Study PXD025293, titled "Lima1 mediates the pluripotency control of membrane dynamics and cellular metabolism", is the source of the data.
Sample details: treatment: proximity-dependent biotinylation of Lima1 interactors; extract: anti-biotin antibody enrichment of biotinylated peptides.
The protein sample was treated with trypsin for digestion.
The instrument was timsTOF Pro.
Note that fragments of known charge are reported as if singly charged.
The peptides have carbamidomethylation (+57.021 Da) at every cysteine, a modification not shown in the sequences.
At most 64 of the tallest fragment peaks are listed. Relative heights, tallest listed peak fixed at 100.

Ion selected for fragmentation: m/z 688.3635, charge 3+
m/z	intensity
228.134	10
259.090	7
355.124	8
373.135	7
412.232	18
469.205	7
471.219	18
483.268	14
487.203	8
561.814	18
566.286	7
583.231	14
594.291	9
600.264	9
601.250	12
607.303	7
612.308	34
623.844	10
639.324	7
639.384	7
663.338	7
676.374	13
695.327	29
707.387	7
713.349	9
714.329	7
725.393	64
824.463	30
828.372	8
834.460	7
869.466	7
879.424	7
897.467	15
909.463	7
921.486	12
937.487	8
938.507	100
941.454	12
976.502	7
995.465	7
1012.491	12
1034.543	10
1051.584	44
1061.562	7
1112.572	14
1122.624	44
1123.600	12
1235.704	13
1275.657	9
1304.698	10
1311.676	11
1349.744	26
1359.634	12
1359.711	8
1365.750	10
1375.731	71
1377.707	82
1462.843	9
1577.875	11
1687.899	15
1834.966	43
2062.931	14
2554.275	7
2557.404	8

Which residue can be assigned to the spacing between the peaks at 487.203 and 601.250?
Here the gap is 114.047, a match for asparagine (N) with its residue mass of 114.043.

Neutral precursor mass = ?
The neutral mass is 2062.069 Da, from (m/z − 1.00728) × 3.

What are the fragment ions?
412.232 y_3 +HQK, 483.268 y_4 +A, 612.308 y_5 +E, 725.393 y_6 +I, 824.463 y_7 +V, 938.507 y_8 +N, 1051.584 y_9 +I, 1122.624 y_10 +A, 561.814 y_10²⁺, 1235.704 y_11 +I, 1349.744 y_12 +N, 1462.843 y_13 +L, 1834.966 y_16 +EEN, 487.203 b_4, 601.250 b_5 +N, 714.329 b_6 +L, 828.372 b_7 +N, 941.454 b_8 +I, 1012.491 b_9 +A, 594.291 y_5-H2O, 707.387 y_6-H2O, 921.486 y_8-NH3, 1687.899 y_15-H2O, 909.463 y_16-NH3²⁺, 583.231 b_5-H2O, 995.465 b_9-NH3, 228.134 internal-NL, 259.090 internal-EE, 355.124 internal-EEN-H2O, 373.135 internal-EEN, 471.219 internal-ENLN

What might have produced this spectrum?
DLEENLNIAINVIEAHQK 0.99

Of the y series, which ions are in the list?
y3, y4, y5, y6, y7, y8, y9, y10, y11, y12, y13 and y16.

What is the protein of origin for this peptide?
Ataxin-10 (Atxn10, P28658), residues 192 to 209.